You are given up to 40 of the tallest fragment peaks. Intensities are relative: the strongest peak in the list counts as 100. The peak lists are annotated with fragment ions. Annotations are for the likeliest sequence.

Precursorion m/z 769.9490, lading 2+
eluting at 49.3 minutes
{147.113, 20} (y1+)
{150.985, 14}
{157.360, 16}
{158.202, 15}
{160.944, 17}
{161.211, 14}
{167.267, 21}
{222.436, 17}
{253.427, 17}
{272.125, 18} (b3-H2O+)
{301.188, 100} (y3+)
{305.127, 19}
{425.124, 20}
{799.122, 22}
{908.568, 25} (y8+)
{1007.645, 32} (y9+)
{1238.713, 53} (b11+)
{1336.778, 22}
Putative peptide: TTSELVLRPIQPGK (confidence 0.90)
Formula: C68H119N19O21 | Theoretical neutral mass: 1537.8828 Da | Precursor error: +0.4 ppm | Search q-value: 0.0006 | Protein match: Dynein heavy chain, putative (PBANKA_0214000, A0A509ADV1) | Position in protein: 2893-2906 | Taxon: Plasmodium berghei | Order not shown by the fragments: T1-L5, L7-Q11, P12-G13

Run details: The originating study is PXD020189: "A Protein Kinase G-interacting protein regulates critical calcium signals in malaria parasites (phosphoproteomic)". The sample comes from Plasmodium berghei ANKA. Conditions of this sample: strain: ANKA. Enzyme used for proteolysis: trypsin. Analysis was carried out on Orbitrap Fusion Lumos.